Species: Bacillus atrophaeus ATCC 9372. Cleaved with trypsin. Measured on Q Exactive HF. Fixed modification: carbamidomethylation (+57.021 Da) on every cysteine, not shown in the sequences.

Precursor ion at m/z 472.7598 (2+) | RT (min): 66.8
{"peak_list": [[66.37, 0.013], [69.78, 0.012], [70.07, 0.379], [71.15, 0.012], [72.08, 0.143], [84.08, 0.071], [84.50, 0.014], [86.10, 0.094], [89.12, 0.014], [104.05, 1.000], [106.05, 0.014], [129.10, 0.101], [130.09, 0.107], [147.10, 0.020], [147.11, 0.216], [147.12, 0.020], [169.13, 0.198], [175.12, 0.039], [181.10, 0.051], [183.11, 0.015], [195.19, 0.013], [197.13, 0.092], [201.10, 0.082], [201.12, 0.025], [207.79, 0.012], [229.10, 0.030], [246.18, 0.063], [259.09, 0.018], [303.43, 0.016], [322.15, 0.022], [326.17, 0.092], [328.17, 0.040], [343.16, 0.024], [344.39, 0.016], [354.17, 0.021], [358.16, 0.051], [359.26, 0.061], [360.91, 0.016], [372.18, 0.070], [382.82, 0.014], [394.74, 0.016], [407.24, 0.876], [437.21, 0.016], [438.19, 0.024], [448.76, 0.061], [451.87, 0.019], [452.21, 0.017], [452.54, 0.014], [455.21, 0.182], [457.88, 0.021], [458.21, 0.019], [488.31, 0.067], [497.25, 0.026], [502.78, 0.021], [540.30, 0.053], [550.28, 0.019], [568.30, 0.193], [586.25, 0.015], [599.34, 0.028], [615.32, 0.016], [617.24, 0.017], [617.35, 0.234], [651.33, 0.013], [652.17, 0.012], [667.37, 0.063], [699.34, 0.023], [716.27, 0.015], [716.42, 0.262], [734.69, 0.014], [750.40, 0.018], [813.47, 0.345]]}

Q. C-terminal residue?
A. Lysine (K)

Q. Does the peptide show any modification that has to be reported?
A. No.

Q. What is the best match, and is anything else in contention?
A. MPVEELVK
Match probability: 99%
Competing matches: nothing close

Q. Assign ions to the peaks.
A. 104.05 is imm. M; 407.24 is y(7)^2+; 70.07 is imm. P; 813.47 is y(7); 716.42 is y(6); 617.35 is y(5); 147.11 is y(1); 169.13 is int(PV-28); 568.30 is int(PVEEL); 455.21 is int(PVEE); 72.08 is imm. V; 130.09 is y(1)-17; 129.10 is y(1)-18; 86.10 is imm. L/I; 197.13 is int(PV); 326.17 is int(PVE); 201.10 is a(2); 84.08 is imm. K-17; 372.18 is int(EEL); 488.31 is y(4); 246.18 is y(2); 667.37 is int(PVEELV); 359.26 is y(3); 358.16 is int(VEE); 328.17 is b(3); 229.10 is b(2); 599.34 is y(5)-18; 699.34 is b(6); 354.17 is int(EEL-18); 259.09 is int(EE); 586.25 is b(5)

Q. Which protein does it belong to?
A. Deacylase (BATR1942_10265, A0ABM5LYL4), residues 350 to 357.